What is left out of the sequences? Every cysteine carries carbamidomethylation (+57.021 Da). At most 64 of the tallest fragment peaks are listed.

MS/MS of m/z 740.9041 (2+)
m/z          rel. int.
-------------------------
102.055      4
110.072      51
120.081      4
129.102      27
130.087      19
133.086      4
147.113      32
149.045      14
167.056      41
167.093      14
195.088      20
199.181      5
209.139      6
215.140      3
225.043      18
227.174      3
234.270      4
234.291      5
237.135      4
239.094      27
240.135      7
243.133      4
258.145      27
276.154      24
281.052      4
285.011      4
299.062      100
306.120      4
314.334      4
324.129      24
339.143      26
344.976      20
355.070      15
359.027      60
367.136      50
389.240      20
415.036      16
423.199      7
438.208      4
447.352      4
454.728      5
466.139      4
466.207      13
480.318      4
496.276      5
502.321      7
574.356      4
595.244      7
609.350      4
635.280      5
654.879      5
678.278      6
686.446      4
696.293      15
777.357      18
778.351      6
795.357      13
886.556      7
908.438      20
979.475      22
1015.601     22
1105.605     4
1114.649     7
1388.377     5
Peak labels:
147.113: y1 +K
276.154: y2 +E
389.240: y3 +L
502.321: y4 +L
686.446: y6 +LA
886.556: y8 +TV
1015.601: y9 +E
654.879: y12²⁺ +GHV
367.136: b3 +(+43.01)-EGH
466.207: b4 +V
595.244: b5 +E
696.293: b6 +T
795.357: b7 +V
908.438: b8 +L
454.728: b8²⁺
979.475: b9 +A
129.102: y1-H2O
130.087: y1-NH3
258.145: y2-H2O
678.278: b6-H2O
777.357: b7-H2O
339.143: a3
438.208: a4
167.093: GH-CO internal
195.088: GH internal
199.181: LL-CO internal
209.139: HV-CO internal
215.140: LE-CO internal
227.174: LL internal
237.135: HV internal
243.133: LE internal
423.199: GHVE internal
102.055: imm E
110.072: imm H
Sequences that fit:
* (+43.01)-EGHVETVLALLEK (prob. 0.99)
Modified residues: carbamylation on the N-terminus
Calculated mass: 1479.7933 Da
Matched intensity: 55%
Bonds covered: 11 of 12
Source protein: Ankyrin-1 (ANK1, P16157)
Position in protein: 513-525
Precursor neutral mass: 1479.794 Da
Order taken from the database: G2-H3

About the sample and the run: Sample species: Homo sapiens. Recorded for this sample: material: lung tissue; clinical group: adjacent non-tumor lung; method: label-free LC-MS/MS, Q Exactive, basic reversed-phase fractionation; fraction: bRPLC fraction 11. Proteins were subjected to digestion with trypsin. Peptide fragmentation: HCD.